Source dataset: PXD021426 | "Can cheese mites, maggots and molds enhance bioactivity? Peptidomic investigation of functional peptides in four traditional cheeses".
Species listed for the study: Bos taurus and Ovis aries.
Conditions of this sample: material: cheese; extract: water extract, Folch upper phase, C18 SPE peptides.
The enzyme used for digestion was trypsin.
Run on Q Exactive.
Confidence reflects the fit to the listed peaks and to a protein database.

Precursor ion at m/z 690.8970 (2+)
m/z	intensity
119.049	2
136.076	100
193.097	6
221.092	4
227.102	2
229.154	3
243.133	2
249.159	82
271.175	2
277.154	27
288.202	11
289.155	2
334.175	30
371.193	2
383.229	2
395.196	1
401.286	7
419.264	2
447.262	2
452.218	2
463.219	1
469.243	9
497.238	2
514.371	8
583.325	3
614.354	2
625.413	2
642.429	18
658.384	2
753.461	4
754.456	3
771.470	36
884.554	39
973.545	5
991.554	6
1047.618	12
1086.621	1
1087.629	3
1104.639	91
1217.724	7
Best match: YLGYLEQLLRL
Estimated confidence: 0.99
Next best: none
Modifications: none
Monoisotopic mass: 1379.7813 Da
Mass error: -1.3 ppm
Share of listed intensity explained: 93%
Backbone bonds with an ion: 9 of 10
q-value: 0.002
Peptide ends: one end was not made by the enzyme
What each peak is:
mz,ion
288.20,y2
401.29,y3
514.37,y4
642.43,y5
771.47,y6
884.55,y7
1047.62,y8
1104.64,y9
1217.72,y10
277.15,b2
334.18,b3
497.24,b4
271.18,y2-NH3
753.46,y6-H2O
1086.62,y9-H2O
249.16,a2
469.24,a4
193.10,int GY-CO
221.09,int GY
243.13,int LE
371.19,int LEQ
447.26,int LGYL
463.22,int GYLE
136.08,imm. Y